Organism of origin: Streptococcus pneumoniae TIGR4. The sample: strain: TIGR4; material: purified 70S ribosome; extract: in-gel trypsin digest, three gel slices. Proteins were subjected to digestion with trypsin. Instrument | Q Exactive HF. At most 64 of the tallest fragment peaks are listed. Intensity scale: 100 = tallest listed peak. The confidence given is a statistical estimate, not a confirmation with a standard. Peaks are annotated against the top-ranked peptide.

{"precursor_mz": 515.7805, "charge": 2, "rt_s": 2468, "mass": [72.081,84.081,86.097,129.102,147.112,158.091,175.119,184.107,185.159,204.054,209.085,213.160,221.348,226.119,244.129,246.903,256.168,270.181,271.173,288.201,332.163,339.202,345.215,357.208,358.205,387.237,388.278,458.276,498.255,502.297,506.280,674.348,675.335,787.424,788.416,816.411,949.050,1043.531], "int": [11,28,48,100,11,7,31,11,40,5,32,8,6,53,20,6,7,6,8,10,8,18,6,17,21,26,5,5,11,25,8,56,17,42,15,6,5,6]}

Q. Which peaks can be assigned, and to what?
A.
y1	175.119
y2	288.201
y4	502.297
y6	674.348
y7	787.424
b2	244.129
b3	357.208
y1-NH3	158.091
y2-NH3	271.173
b2-H2O	226.119
b3-H2O	339.202
int. VI	213.160
immonium V	72.081
immonium K-NH3	84.081
immonium L/I	86.097

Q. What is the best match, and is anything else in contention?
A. DKLGDDVIR
Conf.: 0.99